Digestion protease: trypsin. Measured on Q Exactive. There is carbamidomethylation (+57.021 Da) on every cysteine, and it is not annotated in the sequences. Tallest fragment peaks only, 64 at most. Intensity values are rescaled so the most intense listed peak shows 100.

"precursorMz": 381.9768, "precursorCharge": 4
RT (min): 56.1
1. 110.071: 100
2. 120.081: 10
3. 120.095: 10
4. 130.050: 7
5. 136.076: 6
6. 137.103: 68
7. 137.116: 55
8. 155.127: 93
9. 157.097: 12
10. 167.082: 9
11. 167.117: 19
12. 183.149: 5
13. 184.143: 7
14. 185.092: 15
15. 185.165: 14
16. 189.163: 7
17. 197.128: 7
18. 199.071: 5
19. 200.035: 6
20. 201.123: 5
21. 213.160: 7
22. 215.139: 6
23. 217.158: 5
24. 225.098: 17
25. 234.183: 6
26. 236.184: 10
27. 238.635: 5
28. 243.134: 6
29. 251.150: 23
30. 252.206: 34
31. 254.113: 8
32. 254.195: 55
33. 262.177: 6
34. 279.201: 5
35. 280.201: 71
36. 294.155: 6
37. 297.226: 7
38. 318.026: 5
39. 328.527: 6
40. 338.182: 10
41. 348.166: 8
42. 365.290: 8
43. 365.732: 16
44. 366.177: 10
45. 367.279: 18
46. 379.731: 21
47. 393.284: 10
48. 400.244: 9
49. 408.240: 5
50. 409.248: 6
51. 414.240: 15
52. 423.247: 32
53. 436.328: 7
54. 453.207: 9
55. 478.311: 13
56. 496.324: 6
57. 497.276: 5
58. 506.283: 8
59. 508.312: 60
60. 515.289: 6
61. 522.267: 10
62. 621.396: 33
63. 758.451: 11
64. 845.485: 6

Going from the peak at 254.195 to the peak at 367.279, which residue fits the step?
The match is leucine or isoleucine (L/I): gap 113.084, residue mass 113.084.

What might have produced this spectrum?
R[Label:13C(6)15N(4)]LIDLHSPSEIVK[Label:13C(6)15N(2)], confident, 99%

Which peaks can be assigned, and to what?
y1+ at 155.127; y2+ at 254.195; y3+ at 367.279; y3++ at 184.143; y4+ at 496.324; b2+ at 280.201; b3+ at 393.284; b4+ at 508.312; b5+ at 621.396; b6+ at 758.451; b6++ at 379.731; b7+ at 845.485; b7++ at 423.247; b9++ at 515.289; y1-H2O+ at 137.116; y2-H2O+ at 236.184; y4-H2O+ at 478.311; b7-H2O++ at 414.240; b9-H2O++ at 506.283; a2+ at 252.206; a3+ at 365.290; int(SP-CO) at 157.097; int(SP-H2O) at 167.082; int(SP) at 185.092; int(IV-CO) at 185.165; int(IV) at 213.160; int(EI-CO) at 215.139; int(HS) at 225.098; int(EI) at 243.134; int(LH) at 251.150; int(LHS) at 338.182; int(DLH) at 366.177; int(DLHS) at 453.207; H immonium at 110.071

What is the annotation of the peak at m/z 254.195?
The peak at m/z 254.195 comes from y2+, that is, the last 2 residues (VK), charge 1+.

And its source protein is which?
Small ribosomal subunit protein uS10 (RPS20, P60866), residues 87 to 99.

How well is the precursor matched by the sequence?
The error is -0.6 ppm relative to the theoretical m/z of 381.9770.